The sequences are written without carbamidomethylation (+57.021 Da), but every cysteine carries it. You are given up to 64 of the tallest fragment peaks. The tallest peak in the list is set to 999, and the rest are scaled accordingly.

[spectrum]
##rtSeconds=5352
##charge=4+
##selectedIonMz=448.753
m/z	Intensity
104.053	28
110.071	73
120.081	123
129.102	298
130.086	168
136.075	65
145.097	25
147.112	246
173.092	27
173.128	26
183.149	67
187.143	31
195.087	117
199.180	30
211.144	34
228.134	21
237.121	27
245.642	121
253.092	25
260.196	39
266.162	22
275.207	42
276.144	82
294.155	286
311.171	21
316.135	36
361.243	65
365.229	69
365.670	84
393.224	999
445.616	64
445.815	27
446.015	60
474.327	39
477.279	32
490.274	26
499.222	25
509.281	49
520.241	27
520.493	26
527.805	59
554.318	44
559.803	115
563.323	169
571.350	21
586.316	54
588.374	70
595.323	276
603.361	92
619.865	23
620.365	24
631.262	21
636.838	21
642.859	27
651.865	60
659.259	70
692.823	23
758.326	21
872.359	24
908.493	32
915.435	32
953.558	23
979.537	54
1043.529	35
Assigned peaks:
ion	m/z
y1	147.112
y2	275.207
y7++	509.281
y8++	559.803
y9++	595.323
y10++	651.865
b2	195.087
b3	294.155
b4	393.224
b5	490.274
b5++	245.642
b6	603.361
y1-H2O	129.102
y1-NH3	130.086
y7-CH4SO	953.558
y7-CH4SO++	477.279
y8-CH4SO++	527.805
y9-CH4SO++	563.323
y9-H2O++	586.316
y10-CH4SO++	619.865
y10-H2O++	642.859
b3-H2O	276.144
a3	266.162
a4	365.229
internal AT-CO	145.097
internal AT	173.092
internal PL-CO	183.149
internal PL	211.144
Imm-M	104.053
Imm-H	110.071
Imm-Y	136.075
y10-CH4SO++ isotope	620.365
Putative peptide: HGVVPLATYM[Oxidation]RIYKK 99%
Formula: C83H134N22O20S | Monoisotopic mass: 1790.9865 Da | Explained intensity: 75% | Bonds covered: 9 of 14 | Protein: Large ribosomal subunit protein eL21 (RPL21, P46778) | Position in protein: 22-36

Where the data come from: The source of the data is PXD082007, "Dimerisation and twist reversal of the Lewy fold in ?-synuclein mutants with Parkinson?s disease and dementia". The specimen is from Homo sapiens. The sample: material: brain; extract: sarkosyl-insoluble fraction; method: label-free LC-MS/MS, Q Exactive Plus. The sample was digested using trypsin. Acquired with HCD fragmentation.